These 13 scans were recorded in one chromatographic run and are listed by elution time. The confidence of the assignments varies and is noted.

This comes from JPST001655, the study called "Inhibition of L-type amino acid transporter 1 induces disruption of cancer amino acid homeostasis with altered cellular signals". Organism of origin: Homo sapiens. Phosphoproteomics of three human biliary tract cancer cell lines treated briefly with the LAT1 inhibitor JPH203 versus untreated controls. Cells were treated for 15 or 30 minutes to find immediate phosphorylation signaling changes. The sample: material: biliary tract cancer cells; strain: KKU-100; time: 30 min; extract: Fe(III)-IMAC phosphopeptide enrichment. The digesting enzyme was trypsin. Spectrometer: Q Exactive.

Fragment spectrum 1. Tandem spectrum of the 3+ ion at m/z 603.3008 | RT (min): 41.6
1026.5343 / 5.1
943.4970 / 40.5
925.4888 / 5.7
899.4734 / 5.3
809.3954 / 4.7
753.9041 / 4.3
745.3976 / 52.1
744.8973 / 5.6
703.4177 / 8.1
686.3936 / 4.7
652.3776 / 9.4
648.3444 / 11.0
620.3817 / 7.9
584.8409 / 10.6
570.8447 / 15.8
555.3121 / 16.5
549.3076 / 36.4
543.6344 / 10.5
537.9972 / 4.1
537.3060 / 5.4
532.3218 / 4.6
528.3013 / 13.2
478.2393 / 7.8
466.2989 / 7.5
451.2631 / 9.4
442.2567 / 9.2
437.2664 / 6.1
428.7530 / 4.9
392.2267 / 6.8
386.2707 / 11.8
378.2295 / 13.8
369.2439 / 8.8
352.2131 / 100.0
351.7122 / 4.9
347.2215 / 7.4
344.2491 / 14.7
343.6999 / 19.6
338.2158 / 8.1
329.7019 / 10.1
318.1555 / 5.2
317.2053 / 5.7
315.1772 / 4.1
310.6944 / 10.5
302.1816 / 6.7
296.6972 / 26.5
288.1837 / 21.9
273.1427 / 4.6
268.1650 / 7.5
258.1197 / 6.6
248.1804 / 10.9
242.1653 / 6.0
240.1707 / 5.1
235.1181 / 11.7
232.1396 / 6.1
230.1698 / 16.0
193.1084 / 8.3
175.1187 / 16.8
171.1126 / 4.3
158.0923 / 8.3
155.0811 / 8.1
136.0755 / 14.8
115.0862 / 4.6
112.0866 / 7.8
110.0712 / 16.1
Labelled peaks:
175.1187: y1
232.1396: y2
809.3954: y7
386.2707: b1
242.1653: b2^2
620.3817: b3
310.6944: b3^2
158.0923: y1-NH3
315.1772: y3-CH4SO
478.2393: y4-CH4SO
648.3444: y6-CH4SO
745.3976: y7-CH4SO
943.4970: y9-CH4SO
466.2989: b2-NH3
302.1816: b3-NH3^2
703.4177: b4-H3PO4
352.2131: b4-H3PO4^2
451.2631: b6-H3PO4^2
528.3013: b8-H3PO4^2
584.8409: b9-H3PO4^2
268.1650: internal PGI
110.0712: imm. H
112.0866: imm. R-NH3
136.0755: imm. Y
230.1698: tag ion
Plausible peptides:
- [TMT6plex]-RPHT[Phospho]PTPGIYM[Oxidation]GR (99%)
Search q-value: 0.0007 | Species: Homo sapiens

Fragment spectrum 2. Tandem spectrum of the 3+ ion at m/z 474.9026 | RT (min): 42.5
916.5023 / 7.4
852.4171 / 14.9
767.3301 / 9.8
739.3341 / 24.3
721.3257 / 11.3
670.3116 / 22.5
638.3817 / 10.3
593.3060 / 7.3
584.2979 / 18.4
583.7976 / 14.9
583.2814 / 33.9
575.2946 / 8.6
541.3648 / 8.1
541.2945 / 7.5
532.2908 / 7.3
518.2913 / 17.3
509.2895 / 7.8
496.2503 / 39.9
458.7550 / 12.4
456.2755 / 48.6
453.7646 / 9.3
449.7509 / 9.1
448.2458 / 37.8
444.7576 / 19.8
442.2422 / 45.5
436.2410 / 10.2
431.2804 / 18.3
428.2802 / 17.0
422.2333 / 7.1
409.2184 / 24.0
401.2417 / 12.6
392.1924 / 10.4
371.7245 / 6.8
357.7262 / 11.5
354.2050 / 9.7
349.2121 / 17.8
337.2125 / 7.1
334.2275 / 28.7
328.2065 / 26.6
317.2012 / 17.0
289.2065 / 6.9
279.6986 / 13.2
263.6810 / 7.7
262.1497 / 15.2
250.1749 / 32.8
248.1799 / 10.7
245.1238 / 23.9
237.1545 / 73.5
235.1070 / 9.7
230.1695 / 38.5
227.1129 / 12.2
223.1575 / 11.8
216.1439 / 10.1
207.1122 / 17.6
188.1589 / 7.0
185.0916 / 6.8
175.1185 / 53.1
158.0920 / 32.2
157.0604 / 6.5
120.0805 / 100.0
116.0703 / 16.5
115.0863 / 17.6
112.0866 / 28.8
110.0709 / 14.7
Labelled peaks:
175.1185: y1
262.1497: y2
409.2184: y3
496.2503: y4
583.2814: y5
670.3116: y6
317.2012: b1
237.1545: b2^2
158.0920: y1-NH3
245.1238: y2-NH3
392.1924: y3-NH3
739.3341: y7-H3PO4
852.4171: y8-H3PO4
456.2755: b2-NH3
328.2065: b4-H3PO4^2
371.7245: b5-H3PO4^2
916.5023: b7-H3PO4
458.7550: b7-H3PO4^2
532.2908: b8-H3PO4^2
289.2065: a1
442.2422: precursor-H3PO4^3
207.1122: internal SF-CO
235.1070: internal SF
112.0866: imm. R-NH3
120.0805: imm. F
230.1695: tag ion
Plausible peptides:
- [TMT6plex]-SRIS[Phospho]SSSFSR (95%)
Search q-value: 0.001 | Species: Homo sapiens

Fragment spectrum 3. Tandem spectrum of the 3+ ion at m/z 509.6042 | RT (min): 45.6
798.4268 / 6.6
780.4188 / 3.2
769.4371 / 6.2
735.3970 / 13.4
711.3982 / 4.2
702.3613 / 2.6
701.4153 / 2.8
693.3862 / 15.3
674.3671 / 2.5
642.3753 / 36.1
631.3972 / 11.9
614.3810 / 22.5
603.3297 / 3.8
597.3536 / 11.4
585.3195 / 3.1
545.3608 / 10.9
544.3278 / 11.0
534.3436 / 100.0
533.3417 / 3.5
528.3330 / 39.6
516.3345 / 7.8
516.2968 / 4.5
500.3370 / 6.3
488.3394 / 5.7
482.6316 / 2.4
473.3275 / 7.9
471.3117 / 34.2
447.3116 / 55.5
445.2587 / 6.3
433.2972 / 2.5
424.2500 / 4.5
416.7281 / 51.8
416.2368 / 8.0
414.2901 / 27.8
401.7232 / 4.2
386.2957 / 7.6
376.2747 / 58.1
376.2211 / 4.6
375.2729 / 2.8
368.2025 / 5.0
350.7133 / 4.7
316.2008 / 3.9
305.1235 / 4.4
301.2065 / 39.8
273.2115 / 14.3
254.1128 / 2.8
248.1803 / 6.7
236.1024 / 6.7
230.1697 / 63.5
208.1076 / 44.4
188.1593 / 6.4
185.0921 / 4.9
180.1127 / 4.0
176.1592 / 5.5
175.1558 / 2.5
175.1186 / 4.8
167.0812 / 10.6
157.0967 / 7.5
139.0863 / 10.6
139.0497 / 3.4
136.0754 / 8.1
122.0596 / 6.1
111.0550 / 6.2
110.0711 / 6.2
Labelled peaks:
376.2747: y1
447.3116: y2
534.3436: y3
631.3972: y4
316.2008: y4^2
301.2065: b1
414.2901: b2
471.3117: b3
528.3330: b4
642.3753: b5
516.3345: y3-H2O
350.7133: y5-H3PO4^2
711.3982: b6-H2O
798.4268: b7-H3PO4
273.2115: a1
386.2957: a2
500.3370: a4
614.3810: a5
157.0967: internal PS-CO
167.0812: internal PS-H2O
185.0921: internal PS
230.1697: tag ion
Plausible peptides:
- [TMT6plex]-ALGGNSS[Phospho]PSAK[TMT6plex] (90%)
- [TMT6plex]-ALGGNS[Phospho]SPSAK[TMT6plex] (5%)
Species: Homo sapiens

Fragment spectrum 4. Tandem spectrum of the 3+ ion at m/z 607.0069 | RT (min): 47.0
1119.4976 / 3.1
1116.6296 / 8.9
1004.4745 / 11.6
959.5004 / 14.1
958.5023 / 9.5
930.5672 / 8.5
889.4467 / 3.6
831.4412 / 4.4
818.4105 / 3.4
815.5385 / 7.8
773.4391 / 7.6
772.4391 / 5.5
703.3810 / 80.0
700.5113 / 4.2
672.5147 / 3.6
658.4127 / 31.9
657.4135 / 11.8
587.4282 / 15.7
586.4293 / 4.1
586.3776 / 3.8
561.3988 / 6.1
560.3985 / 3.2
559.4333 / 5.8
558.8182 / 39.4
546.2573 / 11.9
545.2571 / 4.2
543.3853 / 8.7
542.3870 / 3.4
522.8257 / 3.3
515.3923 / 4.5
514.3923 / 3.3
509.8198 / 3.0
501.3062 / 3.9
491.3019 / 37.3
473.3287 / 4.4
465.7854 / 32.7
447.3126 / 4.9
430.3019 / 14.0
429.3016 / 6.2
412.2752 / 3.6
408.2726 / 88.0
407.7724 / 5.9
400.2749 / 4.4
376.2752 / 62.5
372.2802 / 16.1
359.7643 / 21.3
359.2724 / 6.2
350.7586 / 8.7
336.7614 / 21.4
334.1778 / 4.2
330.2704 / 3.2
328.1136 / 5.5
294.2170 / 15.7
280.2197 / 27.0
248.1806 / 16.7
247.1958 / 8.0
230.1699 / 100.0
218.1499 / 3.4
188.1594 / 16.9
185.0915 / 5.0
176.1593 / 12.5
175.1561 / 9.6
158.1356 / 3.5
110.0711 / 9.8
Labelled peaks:
376.2752: y1
491.3019: y2
703.3810: y4
818.4105: y5
889.4467: y6
1004.4745: y7
1119.4976: y8
587.4282: b1
294.2170: b1^2
700.5113: b2
350.7586: b2^2
815.5385: b3
408.2726: b3^2
930.5672: b4
465.7854: b4^2
501.3062: b5^2
1116.6296: b6
558.8182: b6^2
559.4333: a1
672.5147: a2
328.1136: internal DPD
230.1699: tag ion
Plausible peptides:
- [TMT6plex]-K[TMT6plex]LN[Deamidated]DADPDDK[TMT6plex] (99%)
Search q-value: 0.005 | Species: Homo sapiens

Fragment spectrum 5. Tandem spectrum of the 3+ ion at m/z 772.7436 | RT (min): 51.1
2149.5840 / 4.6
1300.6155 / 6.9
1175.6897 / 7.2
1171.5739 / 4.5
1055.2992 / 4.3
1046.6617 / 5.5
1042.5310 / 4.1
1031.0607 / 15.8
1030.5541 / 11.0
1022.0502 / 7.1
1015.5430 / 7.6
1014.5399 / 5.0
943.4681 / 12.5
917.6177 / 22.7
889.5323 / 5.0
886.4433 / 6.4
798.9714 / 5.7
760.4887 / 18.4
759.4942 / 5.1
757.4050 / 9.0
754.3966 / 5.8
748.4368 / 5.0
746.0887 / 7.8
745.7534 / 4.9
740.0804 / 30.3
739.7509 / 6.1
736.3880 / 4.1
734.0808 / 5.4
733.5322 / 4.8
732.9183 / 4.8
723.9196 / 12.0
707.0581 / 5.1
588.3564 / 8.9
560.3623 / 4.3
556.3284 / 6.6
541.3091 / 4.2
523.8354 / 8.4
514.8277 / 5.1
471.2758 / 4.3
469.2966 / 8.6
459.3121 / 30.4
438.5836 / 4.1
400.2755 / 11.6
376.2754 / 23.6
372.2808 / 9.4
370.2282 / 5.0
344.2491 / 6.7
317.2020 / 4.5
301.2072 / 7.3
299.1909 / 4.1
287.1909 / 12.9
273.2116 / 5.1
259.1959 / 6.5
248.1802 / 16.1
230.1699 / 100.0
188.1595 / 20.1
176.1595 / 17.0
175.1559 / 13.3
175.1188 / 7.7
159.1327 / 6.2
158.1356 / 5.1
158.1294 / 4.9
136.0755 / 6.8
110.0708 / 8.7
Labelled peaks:
376.2754: y1
733.5322: y2
917.6177: y4
459.3121: y4^2
1046.6617: y5
523.8354: y5^2
588.3564: y6^2
287.1909: b1
400.2755: b2
514.8277: y5-H2O^2
469.2966: b3-H3PO4
556.3284: b4-H3PO4
757.4050: b6-H3PO4
886.4433: b7-H3PO4
943.4681: b8-H3PO4
1042.5310: b9-H3PO4
1171.5739: b10-H3PO4
1300.6155: b11-H3PO4
259.1959: a1
372.2808: a2
739.7509: precursor-H3PO4^3
230.1699: tag ion
740.0804: precursor-H3PO4^3 iso1
Plausible peptides:
- [TMT6plex]-GIS[Phospho]SSNEGVEEPSK[TMT6plex]K[TMT6plex] via the M+1 peak (70%)
- [TMT6plex]-GISS[Phospho]SNEGVEEPSK[TMT6plex]K[TMT6plex] via the M+1 peak (20%)
- [TMT6plex]-GISSS[Phospho]NEGVEEPSK[TMT6plex]K[TMT6plex] via the M+1 peak (10%)
Species: Homo sapiens

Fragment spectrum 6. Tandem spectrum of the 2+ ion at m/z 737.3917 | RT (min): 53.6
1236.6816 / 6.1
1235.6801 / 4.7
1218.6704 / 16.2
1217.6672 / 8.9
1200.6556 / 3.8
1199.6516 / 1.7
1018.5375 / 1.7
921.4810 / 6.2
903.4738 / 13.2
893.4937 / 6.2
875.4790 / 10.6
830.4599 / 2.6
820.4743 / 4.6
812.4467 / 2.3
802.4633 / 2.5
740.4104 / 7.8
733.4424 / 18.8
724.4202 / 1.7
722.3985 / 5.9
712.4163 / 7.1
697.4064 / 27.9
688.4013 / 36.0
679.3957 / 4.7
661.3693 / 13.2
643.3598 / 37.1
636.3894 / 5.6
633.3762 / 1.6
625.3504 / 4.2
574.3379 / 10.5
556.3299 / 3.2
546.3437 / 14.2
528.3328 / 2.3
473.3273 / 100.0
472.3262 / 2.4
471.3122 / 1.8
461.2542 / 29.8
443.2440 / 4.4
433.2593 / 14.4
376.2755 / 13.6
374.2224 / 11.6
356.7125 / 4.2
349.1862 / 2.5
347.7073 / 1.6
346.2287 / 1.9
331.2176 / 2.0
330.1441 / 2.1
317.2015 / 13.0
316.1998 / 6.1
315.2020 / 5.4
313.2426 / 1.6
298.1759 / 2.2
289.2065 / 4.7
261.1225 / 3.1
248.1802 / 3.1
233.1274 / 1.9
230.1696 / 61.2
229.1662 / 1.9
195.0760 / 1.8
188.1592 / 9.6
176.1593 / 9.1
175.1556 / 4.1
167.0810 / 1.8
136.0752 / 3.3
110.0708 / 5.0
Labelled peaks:
376.2755: y1
473.3273: y2
636.3894: y3
733.4424: y4
317.2015: b1
374.2224: b2
461.2542: b3
574.3379: b4
802.4633: y5-H3PO4
443.2440: b3-H2O
556.3299: b4-H2O
643.3598: b5-H3PO4
740.4104: b6-H3PO4
903.4738: b7-H3PO4
289.2065: a1
346.2287: a2
433.2593: a3
546.3437: a4
688.4013: precursor-H3PO4^2
233.1274: internal PY-CO
261.1225: internal PY
136.0752: imm. Y
230.1696: tag ion
Plausible peptides:
- [TMT6plex]-SGSIS[Phospho]PYPK[TMT6plex] (99%)
Species: Homo sapiens

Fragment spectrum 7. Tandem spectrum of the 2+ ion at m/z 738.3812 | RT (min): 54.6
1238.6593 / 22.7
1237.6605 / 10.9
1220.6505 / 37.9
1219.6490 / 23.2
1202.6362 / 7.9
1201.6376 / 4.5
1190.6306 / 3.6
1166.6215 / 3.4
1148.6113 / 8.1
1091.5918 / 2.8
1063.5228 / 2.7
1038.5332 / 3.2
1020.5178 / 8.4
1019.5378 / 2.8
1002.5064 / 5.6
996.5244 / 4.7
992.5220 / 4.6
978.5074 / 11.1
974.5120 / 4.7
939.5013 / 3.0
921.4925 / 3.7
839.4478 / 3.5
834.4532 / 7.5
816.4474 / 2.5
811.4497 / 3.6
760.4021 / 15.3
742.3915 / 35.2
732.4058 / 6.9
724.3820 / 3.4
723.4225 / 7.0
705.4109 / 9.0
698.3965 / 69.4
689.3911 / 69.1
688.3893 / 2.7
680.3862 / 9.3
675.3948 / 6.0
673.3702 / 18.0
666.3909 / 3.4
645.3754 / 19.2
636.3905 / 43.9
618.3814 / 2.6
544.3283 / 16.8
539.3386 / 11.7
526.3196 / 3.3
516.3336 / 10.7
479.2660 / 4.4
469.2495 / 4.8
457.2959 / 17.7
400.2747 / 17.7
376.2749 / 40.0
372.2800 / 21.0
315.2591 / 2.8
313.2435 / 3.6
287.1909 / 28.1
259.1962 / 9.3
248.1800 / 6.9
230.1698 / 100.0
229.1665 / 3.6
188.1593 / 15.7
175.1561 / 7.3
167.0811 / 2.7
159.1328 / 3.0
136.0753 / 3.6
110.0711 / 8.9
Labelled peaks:
376.2749: y1
539.3386: y2
636.3905: y3
287.1909: b1
400.2747: b2
457.2959: b3
544.3283: b4
673.3702: b5
618.3814: y3-H2O
705.4109: y4-H3PO4
834.4532: y5-H3PO4
921.4925: y6-H3PO4
978.5074: y7-H3PO4
1091.5918: y8-H3PO4
526.3196: b4-H2O
742.3915: b6-H3PO4
839.4478: b7-H3PO4
1002.5064: b8-H3PO4
259.1962: a1
372.2800: a2
516.3336: a4
645.3754: a5
689.3911: precursor-H3PO4^2
136.0753: imm. Y
230.1698: tag ion
Plausible peptides:
- [TMT6plex]-GLGSES[Phospho]PYK[TMT6plex] (99%)
Species: Homo sapiens

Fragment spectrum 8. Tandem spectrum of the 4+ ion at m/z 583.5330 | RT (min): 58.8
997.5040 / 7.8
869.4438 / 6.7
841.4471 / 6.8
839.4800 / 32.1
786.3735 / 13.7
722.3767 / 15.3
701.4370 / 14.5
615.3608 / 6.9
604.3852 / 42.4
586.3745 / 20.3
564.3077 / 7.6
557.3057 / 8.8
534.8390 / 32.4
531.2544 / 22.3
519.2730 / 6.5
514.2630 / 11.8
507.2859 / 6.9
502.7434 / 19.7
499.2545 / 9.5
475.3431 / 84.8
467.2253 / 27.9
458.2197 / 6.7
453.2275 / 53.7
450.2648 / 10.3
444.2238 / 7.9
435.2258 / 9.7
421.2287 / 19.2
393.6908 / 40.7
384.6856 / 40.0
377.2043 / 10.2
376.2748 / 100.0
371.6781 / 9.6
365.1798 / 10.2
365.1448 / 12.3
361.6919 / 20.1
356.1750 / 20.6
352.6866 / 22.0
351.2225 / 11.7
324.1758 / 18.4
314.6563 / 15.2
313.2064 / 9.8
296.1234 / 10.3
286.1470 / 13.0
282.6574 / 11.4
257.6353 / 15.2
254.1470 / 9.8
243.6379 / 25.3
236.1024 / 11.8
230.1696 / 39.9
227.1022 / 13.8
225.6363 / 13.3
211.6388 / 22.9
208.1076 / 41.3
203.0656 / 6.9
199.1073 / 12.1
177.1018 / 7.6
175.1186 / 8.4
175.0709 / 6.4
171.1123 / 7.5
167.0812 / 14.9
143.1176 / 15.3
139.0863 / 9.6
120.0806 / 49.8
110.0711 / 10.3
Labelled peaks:
376.2748: y1
475.3431: y2
604.3852: y3
701.4370: y4
351.2225: y4^2
377.2043: b1
514.2630: b2
257.6353: b2^2
286.1470: b3^2
314.6563: b4^2
365.1798: b5^2
786.3735: b6
393.6908: b6^2
467.2253: b7^2
502.7434: b8^2
531.2544: b9^2
586.3745: y3-H2O
450.2648: b2-CH4SO
507.2859: b3-CH4SO
564.3077: b4-CH4SO
356.1750: b5-H2O^2
722.3767: b6-CH4SO
384.6856: b6-H2O^2
869.4438: b7-CH4SO
458.2197: b7-H2O^2
997.5040: b9-CH4SO
143.1176: internal GI-CO
171.1123: internal GI
175.0709: internal SS
199.1073: internal PE-CO
203.0656: internal DS
227.1022: internal PE
110.0711: imm. H
120.0806: imm. F
230.1696: tag ion
Plausible peptides:
- [TMT6plex]-M[Oxidation]HGGTGFAGIDSSS[Phospho]PEVK[TMT6plex] (65%)
- [TMT6plex]-M[Oxidation]HGGTGFAGIDS[Phospho]SSPEVK[TMT6plex] (20%)
- [TMT6plex]-M[Oxidation]HGGTGFAGIDSS[Phospho]SPEVK[TMT6plex] (15%)
Species: Homo sapiens

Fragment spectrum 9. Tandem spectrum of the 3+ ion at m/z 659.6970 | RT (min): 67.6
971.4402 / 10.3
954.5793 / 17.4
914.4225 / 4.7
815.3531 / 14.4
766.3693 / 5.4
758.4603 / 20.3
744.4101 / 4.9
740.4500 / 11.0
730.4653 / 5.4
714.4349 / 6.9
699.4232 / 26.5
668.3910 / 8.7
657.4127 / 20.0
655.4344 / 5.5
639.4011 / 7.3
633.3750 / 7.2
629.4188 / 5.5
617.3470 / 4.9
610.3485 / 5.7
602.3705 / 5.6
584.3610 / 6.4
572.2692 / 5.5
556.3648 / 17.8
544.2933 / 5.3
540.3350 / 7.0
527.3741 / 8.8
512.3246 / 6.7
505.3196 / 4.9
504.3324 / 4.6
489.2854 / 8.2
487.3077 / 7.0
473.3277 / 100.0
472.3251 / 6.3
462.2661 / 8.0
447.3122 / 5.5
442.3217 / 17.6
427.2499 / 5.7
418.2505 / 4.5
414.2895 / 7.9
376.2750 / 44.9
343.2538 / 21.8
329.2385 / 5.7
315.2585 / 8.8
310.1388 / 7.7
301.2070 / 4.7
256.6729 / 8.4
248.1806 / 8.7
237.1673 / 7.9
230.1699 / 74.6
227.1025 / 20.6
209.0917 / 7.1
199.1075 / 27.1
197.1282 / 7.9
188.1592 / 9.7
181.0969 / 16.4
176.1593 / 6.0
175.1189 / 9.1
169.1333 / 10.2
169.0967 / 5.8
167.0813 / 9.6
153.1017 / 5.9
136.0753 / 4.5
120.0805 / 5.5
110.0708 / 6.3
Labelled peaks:
376.2750: y1
473.3277: y2
237.1673: y2^2
602.3705: y3
699.4232: y4
343.2538: b1
442.3217: b2
556.3648: b3
657.4127: b4
758.4603: b5
584.3610: y3-H2O
639.4011: b4-H2O
740.4500: b5-H2O
954.5793: b7-H3PO4
315.2585: a1
629.4188: a4
730.4653: a5
199.1075: internal PE-CO
209.0917: internal PE-H2O
227.1025: internal PE
230.1699: tag ion
Plausible peptides:
- [TMT6plex]-LVNTTIT[Phospho]PEPEPK[TMT6plex] (99%)
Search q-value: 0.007 | Species: Homo sapiens

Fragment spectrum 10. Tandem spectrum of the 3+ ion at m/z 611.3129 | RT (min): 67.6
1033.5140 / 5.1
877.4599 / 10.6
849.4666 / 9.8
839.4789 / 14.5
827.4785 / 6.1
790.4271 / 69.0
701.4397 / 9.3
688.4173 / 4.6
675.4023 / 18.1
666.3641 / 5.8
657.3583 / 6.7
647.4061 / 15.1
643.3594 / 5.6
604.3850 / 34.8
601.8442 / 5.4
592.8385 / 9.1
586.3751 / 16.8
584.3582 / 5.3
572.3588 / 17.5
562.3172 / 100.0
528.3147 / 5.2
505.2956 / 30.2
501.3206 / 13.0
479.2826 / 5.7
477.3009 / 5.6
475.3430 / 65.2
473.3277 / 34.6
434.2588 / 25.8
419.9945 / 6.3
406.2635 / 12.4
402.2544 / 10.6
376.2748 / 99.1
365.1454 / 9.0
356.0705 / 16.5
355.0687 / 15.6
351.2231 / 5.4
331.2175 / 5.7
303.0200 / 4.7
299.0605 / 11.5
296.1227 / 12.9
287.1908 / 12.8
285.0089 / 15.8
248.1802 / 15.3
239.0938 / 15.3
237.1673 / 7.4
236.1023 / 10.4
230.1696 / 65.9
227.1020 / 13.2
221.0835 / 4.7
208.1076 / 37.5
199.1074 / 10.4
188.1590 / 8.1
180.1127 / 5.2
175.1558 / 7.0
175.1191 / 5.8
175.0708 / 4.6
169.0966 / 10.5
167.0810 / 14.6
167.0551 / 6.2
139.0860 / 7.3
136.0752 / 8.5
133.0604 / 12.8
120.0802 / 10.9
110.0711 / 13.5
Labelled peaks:
376.2748: y1
475.3430: y2
604.3850: y3
701.4397: y4
351.2231: y4^2
287.1908: b1
434.2588: b2
505.2956: b3
562.3172: b4
675.4023: b5
790.4271: b6
877.4599: b7
586.3751: y3-H2O
1033.5140: b9-H3PO4
406.2635: a2
477.3009: a3
647.4061: a5
849.4666: a7
175.0708: internal SS
199.1074: internal PE-CO
227.1020: internal PE
120.0802: imm. F
230.1696: tag ion
Plausible peptides:
- [TMT6plex]-GFAGIDSSS[Phospho]PEVK[TMT6plex] (70%)
- [TMT6plex]-GFAGIDSS[Phospho]SPEVK[TMT6plex] (25%)
Species: Homo sapiens

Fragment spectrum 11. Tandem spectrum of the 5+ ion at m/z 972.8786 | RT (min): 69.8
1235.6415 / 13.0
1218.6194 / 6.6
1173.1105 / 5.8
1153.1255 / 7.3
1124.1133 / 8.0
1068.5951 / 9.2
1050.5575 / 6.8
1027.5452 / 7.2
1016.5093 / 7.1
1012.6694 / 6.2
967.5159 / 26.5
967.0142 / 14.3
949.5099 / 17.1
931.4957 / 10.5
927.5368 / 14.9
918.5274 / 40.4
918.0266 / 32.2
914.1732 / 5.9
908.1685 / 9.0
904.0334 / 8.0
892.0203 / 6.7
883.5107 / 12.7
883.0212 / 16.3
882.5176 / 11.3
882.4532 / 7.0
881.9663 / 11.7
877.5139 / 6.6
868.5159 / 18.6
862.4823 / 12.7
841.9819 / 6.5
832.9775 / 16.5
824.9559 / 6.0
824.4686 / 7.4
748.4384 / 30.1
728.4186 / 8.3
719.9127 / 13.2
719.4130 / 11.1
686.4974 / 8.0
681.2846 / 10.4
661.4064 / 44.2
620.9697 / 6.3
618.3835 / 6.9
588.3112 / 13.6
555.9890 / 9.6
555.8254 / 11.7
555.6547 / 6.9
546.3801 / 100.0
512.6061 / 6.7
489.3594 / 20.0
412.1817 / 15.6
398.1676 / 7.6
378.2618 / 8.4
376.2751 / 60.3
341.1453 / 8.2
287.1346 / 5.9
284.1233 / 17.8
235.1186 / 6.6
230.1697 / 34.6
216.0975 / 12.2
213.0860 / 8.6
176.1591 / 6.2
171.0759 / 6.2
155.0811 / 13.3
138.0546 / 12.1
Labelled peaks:
376.2751: y1
489.3594: y2
546.3801: y3
661.4064: y4
748.4384: y5
862.4823: y6
949.5099: y7
1050.5575: y8
1235.6415: y10
686.4974: b2
555.8254: b5^2
620.9697: b12^3
931.4957: y7-H2O
1218.6194: y10-NH3
378.2618: b3-H3PO4^2
1012.6694: b5-H3PO4
881.9663: b12-H3PO4^2
967.0142: b14-H3PO4^2
155.0811: internal PG
213.0860: internal PD
216.0975: internal TN
284.1233: internal PGE
287.1346: internal ANT
341.1453: internal PDQ
398.1676: internal QGPD
412.1817: internal PGEQ
230.1697: tag ion
967.5159: b14-H3PO4^2 iso1
Plausible peptides:
- [TMT6plex]-VK[TMT6plex]S[Phospho]TRPGS[Phospho]SDINVAPGEQGPDQEETNTLVANTSNSN[Deamidated]GLK[TMT6plex] (90%)
Species: Homo sapiens

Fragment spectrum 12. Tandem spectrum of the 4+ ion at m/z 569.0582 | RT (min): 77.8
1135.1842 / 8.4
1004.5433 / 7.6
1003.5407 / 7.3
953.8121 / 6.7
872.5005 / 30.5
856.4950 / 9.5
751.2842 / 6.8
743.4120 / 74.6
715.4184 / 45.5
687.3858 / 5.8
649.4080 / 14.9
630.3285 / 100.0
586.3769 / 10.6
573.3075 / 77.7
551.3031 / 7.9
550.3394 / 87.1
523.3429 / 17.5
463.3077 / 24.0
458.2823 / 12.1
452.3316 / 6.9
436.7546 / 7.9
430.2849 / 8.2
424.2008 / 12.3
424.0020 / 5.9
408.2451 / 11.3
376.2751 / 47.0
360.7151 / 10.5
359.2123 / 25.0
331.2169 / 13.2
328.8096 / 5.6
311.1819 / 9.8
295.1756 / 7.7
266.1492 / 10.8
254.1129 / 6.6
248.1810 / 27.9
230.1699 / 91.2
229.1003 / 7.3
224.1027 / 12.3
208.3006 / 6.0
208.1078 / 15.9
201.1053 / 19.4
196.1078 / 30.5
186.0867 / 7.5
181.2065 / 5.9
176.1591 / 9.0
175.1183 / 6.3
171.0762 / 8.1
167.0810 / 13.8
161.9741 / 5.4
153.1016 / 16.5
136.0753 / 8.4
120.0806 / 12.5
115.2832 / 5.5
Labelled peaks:
376.2751: y1
463.3077: y2
550.3394: y3
649.4080: y4
408.2451: y6^2
872.5005: y7
436.7546: y7^2
1003.5407: y8
359.2123: b1
458.2823: b2
573.3075: b3
630.3285: b4
743.4120: b5
856.4950: b6
331.2169: a1
430.2849: a2
715.4184: a5
167.0810: internal S[Dehydrated]P
201.1053: internal PM-CO
224.1027: internal GS[Dehydrated]P
229.1003: internal PM
266.1492: internal S[Dehydrated]PV
230.1699: tag ion
1004.5433: y8 iso1
Plausible peptides:
- [TMT6plex]-EVDGLLTSEPMGS[Dehydrated]PVSSK[TMT6plex] (85%)
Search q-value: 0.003 | Species: Homo sapiens

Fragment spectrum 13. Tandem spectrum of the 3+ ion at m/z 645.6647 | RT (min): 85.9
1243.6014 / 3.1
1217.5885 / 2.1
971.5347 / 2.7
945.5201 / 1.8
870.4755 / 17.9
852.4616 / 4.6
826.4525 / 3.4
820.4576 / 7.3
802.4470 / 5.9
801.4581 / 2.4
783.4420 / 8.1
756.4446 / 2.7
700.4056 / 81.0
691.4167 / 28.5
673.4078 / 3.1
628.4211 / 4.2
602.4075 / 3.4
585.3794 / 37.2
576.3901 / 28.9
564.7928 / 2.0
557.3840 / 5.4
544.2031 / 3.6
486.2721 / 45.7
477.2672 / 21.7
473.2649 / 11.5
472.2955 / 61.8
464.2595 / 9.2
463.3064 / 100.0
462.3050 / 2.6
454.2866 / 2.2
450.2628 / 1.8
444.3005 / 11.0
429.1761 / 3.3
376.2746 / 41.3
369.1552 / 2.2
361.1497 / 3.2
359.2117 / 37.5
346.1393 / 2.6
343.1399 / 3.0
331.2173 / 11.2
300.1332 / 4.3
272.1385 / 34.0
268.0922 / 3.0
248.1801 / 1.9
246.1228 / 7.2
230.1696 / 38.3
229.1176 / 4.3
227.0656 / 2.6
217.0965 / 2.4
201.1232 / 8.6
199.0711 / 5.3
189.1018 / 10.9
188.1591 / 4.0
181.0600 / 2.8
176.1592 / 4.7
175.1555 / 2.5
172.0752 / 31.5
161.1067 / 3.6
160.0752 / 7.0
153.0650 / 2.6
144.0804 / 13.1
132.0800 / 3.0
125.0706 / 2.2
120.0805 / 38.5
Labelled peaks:
376.2746: y1
463.3064: y2
576.3901: y3
691.4167: y4
820.4576: y5
359.2117: b1
472.2955: b2
585.3794: b3
700.4056: b4
801.4581: b5
673.4078: y4-H2O
802.4470: y5-H2O
454.2866: b2-H2O
783.4420: b5-H2O
870.4755: b6-H3PO4
331.2173: a1
444.3005: a2
557.3840: a3
201.1232: internal LS
229.1176: internal LD
120.0805: imm. F
230.1696: tag ion
Plausible peptides:
- [TMT6plex]-ELLDTS[Phospho]FEDLSK[TMT6plex] (90%)
- [TMT6plex]-ELLDT[Phospho]SFEDLSK[TMT6plex] (5%)
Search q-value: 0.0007 | Species: Homo sapiens